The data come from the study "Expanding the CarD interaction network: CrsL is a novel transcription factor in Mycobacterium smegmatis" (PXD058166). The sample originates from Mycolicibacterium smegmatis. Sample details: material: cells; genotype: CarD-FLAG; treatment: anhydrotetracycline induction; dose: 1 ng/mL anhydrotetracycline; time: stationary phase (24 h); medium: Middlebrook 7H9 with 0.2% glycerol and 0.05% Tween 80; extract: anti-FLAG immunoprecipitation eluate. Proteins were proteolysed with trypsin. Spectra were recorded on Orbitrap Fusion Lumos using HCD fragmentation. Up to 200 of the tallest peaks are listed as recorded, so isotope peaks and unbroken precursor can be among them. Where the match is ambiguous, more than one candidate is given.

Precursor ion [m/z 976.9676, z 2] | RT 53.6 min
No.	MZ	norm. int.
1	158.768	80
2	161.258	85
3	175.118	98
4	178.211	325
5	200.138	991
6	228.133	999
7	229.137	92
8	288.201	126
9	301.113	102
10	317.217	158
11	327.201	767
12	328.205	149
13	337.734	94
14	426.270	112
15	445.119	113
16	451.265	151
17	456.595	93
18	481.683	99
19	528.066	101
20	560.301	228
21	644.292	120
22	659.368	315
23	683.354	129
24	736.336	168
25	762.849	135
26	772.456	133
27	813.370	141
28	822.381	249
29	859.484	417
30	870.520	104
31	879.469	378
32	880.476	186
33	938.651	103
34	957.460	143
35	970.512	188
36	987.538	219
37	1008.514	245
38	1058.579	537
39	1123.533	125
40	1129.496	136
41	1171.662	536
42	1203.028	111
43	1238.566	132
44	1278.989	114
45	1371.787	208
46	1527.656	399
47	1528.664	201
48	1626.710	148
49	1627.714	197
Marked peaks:
175.12,y1 +R
288.20,y2 +L
451.27,y3 +Y
683.35,y5 +TM
879.47,y7 +PV
1008.51,y8 +E
1123.53,y9 +D
1238.57,y10 +D
1527.66,y13 +SSD
1626.71,y14 +V
228.13,b2 +[+57.0215]-GL
327.20,b3 +V
426.27,b4 +V
200.14,a2
229.14,b2 M+1
328.21,b3 M+1
880.48,y7 M+1
1528.66,y13 M+1
1627.71,y14 M+1
Candidates, best first:
* [+57.0215]-GLVVSSDDDEPVTMYLR | moderate
Precursor neutral mass: 1951.921 Da